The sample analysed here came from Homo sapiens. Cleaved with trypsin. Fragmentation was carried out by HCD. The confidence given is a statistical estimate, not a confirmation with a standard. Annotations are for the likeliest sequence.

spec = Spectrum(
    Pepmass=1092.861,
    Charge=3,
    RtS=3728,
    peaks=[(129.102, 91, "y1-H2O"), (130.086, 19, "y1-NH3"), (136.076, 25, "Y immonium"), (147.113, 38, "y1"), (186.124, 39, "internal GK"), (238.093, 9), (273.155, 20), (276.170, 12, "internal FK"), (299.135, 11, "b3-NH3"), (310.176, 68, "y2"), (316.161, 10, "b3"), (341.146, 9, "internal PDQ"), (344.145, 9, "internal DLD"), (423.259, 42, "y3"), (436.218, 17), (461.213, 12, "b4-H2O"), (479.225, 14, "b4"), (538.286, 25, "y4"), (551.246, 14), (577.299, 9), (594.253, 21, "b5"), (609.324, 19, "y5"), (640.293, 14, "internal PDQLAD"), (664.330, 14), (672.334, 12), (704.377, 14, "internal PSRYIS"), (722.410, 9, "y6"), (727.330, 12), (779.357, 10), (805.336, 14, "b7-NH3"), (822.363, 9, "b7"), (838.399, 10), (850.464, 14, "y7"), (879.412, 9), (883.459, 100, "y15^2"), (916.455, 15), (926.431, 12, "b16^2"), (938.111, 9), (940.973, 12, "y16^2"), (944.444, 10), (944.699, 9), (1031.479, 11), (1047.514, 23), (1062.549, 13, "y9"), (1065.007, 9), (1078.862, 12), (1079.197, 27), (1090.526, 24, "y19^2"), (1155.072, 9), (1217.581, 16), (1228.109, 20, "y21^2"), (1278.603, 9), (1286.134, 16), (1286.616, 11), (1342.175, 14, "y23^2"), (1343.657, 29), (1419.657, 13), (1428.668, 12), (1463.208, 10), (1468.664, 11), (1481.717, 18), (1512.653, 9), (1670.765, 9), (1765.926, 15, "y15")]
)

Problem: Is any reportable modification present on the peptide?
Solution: Yes. Mods: carbamylation on the N-terminus.

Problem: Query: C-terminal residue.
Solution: K (lysine).

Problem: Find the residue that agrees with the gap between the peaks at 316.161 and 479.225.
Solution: Measured gap 163.064 versus residue mass 163.063: a match to tyrosine (Y).

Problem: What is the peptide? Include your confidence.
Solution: [Carbamyl]-SGKYDLDFKSPDDPSRYISPDQLADLYK - 99%